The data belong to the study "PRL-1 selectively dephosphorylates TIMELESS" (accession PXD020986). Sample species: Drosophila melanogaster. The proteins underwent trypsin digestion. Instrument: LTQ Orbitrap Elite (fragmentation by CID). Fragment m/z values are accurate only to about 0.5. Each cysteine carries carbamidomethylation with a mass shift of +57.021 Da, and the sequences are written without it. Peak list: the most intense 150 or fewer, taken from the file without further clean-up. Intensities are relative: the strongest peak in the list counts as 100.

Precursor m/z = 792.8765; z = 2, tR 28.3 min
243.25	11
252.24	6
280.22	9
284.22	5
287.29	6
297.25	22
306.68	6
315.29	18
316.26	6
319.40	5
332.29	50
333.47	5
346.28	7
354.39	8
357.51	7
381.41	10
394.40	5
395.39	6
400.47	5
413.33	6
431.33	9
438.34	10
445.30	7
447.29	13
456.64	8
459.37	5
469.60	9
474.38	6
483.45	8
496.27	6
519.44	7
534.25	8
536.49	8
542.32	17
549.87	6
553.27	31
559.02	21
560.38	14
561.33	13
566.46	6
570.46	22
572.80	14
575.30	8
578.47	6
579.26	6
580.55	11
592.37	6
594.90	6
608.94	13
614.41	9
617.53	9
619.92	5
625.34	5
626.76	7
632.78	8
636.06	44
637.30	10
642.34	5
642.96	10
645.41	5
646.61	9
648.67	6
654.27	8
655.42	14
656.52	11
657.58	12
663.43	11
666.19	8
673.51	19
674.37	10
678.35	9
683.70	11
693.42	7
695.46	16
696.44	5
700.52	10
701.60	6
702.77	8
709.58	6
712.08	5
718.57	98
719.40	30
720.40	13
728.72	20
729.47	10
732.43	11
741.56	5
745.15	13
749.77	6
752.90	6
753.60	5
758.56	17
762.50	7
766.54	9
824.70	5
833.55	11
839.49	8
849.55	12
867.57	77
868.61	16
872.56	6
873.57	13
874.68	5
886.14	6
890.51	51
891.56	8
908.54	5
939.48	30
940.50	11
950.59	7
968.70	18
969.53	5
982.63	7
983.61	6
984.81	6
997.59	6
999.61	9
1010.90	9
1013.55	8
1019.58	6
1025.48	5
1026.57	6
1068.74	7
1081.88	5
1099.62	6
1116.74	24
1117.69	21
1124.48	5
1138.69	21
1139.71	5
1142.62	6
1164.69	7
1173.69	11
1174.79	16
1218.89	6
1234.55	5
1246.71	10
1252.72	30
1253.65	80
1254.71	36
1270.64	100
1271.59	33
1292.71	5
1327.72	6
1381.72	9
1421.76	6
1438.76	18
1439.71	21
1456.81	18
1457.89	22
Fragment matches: 332.29 is y3, 447.29 is y4, 560.38 is y5, 617.53 is y6, 718.57 is y7, 833.55 is y8, 890.51 is y9, 1019.58 is y10, 1116.74 is y11, 559.02 is y11++, 1173.69 is y12, 1270.64 is y13, 636.06 is y13++, 1456.81 is y15, 315.29 is b3, 566.46 is b6, 695.46 is b7, 867.57 is b9, 968.70 is b10, 1025.48 is b11, 1138.69 is b12, 1253.65 is b13, 1438.76 is b15, 872.56 is y9-H2O, 1099.62 is y11-NH3, 1381.72 is y14-H2O, 1439.71 is y15-NH3, 297.25 is b3-H2O, 394.40 is b4-H2O, 395.39 is b4-NH3, 678.35 is b7-NH3, 849.55 is b9-H2O, 950.59 is b10-H2O, 1292.71 is b14-H2O, 1421.76 is b15-NH3, 287.29 is a3, 839.49 is a9, 997.59 is a11, 700.52 is y7-H2O or y14++, 696.44 is b7 13C, 719.40 is y7 13C, 868.61 is b9 13C, 891.56 is y9 13C, 969.53 is b10 13C, 1139.71 is b12 13C, 1254.71 is b13 13C, 1271.59 is y13 13C
Interpretation: KGEPGPEGDTGLDGQK (confidence 0.99)
Elemental formula: C65H105N19O27
Bond coverage: 13 of 15
Precursor neutral mass: 1583.738 Da
Residues whose order the peaks leave open: G2-E3, G14-Q15